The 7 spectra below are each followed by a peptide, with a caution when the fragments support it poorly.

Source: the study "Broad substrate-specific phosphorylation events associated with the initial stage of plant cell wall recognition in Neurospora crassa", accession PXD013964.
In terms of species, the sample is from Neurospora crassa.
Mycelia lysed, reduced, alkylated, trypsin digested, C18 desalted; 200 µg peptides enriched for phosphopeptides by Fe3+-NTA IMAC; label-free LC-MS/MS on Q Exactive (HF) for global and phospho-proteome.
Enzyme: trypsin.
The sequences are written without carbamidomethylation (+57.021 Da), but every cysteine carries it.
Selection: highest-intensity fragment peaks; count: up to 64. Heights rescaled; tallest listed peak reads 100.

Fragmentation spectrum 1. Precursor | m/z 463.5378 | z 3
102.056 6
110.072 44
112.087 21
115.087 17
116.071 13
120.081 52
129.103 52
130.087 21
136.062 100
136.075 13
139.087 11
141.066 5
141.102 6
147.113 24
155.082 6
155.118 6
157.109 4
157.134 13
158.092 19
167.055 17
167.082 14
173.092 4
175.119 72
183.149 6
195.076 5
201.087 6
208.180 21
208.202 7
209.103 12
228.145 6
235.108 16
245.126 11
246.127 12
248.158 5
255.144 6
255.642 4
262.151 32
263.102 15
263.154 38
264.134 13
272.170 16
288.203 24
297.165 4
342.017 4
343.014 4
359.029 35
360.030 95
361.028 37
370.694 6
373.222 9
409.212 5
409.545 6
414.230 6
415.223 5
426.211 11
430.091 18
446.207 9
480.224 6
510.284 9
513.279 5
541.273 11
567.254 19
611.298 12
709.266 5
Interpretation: RAS[+79.9663]EANISSSMR
Match probability: 0.90
What each peak is: 175.119 is y1, 480.224 is y4, 567.254 is y5, 228.145 is b2, 709.266 is b6, 157.109 is y1-H2O, 158.092 is y1-NH3, 297.165 is b3-H3PO4, 426.211 is b4-H3PO4, 102.056 is imm(E), 112.087 is imm(R-NH3)

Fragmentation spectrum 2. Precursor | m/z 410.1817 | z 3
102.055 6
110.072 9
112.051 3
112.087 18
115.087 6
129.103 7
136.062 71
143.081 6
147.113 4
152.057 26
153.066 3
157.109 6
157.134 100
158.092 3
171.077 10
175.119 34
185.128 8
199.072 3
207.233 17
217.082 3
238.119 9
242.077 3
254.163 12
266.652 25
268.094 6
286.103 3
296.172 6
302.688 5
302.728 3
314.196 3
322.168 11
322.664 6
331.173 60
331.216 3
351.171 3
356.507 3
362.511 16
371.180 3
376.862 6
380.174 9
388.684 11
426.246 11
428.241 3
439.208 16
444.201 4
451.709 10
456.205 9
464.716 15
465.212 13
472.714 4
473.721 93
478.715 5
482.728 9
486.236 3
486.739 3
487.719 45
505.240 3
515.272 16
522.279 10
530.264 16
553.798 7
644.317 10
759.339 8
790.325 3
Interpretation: AIS[+79.9663]TDESNRR
Match probability: 0.99
What each peak is: 175.119 is y1, 331.216 is y2, 266.652 is y4++, 331.173 is y5++, 388.684 is y6++, 439.208 is y7++, 185.128 is b2, 157.109 is y1-H2O, 158.092 is y1-NH3, 314.196 is y2-NH3, 428.241 is y3-NH3, 515.272 is y4-NH3, 644.317 is y5-NH3, 322.168 is y5-H2O++, 322.664 is y5-NH3++, 759.339 is y6-NH3, 380.174 is y6-NH3++, 473.721 is y8-H3PO4++, 530.264 is y9-H3PO4++, 157.134 is a2, 199.072 is int TD-H2O, 217.082 is int TD, 102.055 is imm(E), 112.087 is imm(R-NH3)

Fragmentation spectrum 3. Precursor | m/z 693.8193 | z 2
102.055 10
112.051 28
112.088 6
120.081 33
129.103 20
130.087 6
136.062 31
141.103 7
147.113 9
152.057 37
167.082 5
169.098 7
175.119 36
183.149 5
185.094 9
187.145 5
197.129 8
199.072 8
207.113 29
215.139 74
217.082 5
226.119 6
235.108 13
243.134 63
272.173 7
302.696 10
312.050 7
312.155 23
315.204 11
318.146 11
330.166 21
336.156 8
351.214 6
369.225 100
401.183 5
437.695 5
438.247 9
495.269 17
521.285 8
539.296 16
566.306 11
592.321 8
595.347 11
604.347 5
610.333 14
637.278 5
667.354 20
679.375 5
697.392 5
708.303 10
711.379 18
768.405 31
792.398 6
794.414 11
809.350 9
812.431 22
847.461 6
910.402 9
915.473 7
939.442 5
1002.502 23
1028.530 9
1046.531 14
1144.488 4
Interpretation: LESFTTATS[+79.9663]PPR
Match probability: 0.98
What each peak is: 175.119 is y1, 272.173 is y2, 369.225 is y3, 637.278 is y5, 708.303 is y6, 809.350 is y7, 910.402 is y8, 1144.488 is y10, 243.134 is b2, 330.166 is b3, 351.214 is y3-H2O, 438.247 is y4-H3PO4, 539.296 is y5-H3PO4, 610.333 is y6-H3PO4, 711.379 is y7-H3PO4, 812.431 is y8-H3PO4, 1046.531 is y10-H3PO4, 312.155 is b3-H2O, 215.139 is a2, 199.072 is int ES-H2O, 207.113 is int SF-CO, 217.082 is int ES, 235.108 is int SF, 318.146 is int SFT-H2O, 336.156 is int SFT, 102.055 is imm(E), 112.088 is imm(R-NH3), 120.081 is imm(F)

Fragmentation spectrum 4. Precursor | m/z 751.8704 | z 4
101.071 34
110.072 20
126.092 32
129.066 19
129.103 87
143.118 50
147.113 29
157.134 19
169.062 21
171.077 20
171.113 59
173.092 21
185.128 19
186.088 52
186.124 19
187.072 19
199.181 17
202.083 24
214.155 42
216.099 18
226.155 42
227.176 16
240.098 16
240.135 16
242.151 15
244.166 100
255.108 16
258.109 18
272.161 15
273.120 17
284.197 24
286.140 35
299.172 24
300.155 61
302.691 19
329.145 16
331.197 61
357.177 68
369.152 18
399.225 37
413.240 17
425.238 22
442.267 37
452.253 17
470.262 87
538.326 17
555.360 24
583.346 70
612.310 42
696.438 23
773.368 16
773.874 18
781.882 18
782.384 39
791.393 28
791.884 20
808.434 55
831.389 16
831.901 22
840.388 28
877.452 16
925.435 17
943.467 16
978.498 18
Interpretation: LGLDAILGQSSTAVSNTDGKTS[+79.9663]PVGSHSPK
Match probability: 0.80
What each peak is: 147.113 is y1, 244.166 is y2, 331.197 is y3, 612.310 is y6, 808.434 is y8, 171.113 is b2, 284.197 is b3, 399.225 is b4, 470.262 is b5, 583.346 is b6, 129.103 is y1-H2O, 226.155 is y2-H2O, 877.452 is y9-H3PO4, 978.498 is y10-H3PO4, 452.253 is b5-H2O, 143.118 is a2, 442.267 is a5, 255.108 is int GQS-H2O, 272.161 is int TAV, 273.120 is int GQS, 286.140 is int GLD, 299.172 is int LGQ, 300.155 is int LDA, 357.177 is int GLDA, 369.152 is int GSHS, 413.240 is int LDAI, 101.071 is imm(Q), 110.072 is imm(H)

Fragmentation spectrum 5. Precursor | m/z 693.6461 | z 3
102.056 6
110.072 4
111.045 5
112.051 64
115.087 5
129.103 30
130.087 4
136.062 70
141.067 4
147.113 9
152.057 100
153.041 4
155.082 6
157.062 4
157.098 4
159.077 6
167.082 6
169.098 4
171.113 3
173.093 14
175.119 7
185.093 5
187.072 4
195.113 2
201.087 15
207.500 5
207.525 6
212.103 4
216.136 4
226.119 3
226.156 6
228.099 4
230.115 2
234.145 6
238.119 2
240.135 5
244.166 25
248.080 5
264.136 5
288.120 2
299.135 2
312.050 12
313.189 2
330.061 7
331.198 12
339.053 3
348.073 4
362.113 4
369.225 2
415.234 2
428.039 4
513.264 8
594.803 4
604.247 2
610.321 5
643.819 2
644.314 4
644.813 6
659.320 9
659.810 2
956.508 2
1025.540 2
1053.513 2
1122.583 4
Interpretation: AESSASAASPPS[+79.9663]PTVAQEPSK
Match probability: 0.95
What each peak is: 147.113 is y1, 234.145 is y2, 331.198 is y3, 956.508 is y9, 201.087 is b2, 288.120 is b3, 129.103 is y1-H2O, 130.087 is y1-NH3, 216.136 is y2-H2O, 313.189 is y3-H2O, 157.098 is y3-H2O++, 513.264 is y10-H3PO4++, 1122.583 is y11-H3PO4, 610.321 is y12-H3PO4++, 173.093 is a2, 102.056 is imm(E)

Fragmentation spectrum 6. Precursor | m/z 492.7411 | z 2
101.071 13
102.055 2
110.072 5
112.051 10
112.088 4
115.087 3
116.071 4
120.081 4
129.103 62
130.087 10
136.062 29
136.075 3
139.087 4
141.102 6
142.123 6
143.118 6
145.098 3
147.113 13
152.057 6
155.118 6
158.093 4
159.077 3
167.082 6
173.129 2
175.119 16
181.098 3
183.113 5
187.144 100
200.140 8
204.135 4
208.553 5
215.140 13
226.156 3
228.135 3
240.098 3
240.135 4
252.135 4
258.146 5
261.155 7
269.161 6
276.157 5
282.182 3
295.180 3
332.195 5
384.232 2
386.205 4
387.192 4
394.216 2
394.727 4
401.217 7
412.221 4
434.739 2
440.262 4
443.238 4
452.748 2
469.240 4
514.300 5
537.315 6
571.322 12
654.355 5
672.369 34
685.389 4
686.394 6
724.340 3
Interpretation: TITGLS[+79.9663]AGGK
Match probability: 0.98
What each peak is: 147.113 is y1, 204.135 is y2, 261.155 is y3, 332.195 is y4, 215.140 is b2, 724.340 is b7, 129.103 is y1-H2O, 130.087 is y1-NH3, 401.217 is y5-H3PO4, 514.300 is y6-H3PO4, 571.322 is y7-H3PO4, 672.369 is y8-H3PO4, 187.144 is a2, 159.077 is int TG

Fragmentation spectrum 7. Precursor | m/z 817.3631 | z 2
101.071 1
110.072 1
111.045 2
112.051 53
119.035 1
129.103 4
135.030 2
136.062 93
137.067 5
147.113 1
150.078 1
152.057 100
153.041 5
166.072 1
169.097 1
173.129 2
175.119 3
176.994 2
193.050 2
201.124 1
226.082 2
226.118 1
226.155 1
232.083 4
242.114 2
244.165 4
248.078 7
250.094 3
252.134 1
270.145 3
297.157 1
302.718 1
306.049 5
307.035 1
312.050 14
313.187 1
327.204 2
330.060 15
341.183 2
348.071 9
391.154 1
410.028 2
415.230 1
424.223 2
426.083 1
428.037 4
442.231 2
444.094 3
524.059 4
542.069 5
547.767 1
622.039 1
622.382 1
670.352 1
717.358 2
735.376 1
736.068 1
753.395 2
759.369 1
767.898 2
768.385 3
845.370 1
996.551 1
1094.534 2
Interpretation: S[+79.9663]LSATPAQSASKT[+79.9663]PK
Match probability: 0.35
Runners-up: SLS[+79.9663]ATPAQSASKT[+79.9663]PK [0.30]; SLS[+79.9663]ATPAQSAS[+79.9663]KTPK [0.05]; SLS[+79.9663]ATPAQS[+79.9663]ASKTPK [0.05]
The peaks do not settle the modification site.
What each peak is (best match): 147.113 is y1, 244.165 is y2, 1094.534 is y10, 547.767 is y10++, 129.103 is y1-H2O, 226.155 is y2-H2O, 327.204 is y3-H3PO4, 996.551 is y10-H3PO4, 270.145 is b3-H3PO4, 341.183 is b4-H3PO4, 442.231 is b5-H3PO4, 768.385 is prec-H3PO4++, 101.071 is imm(Q)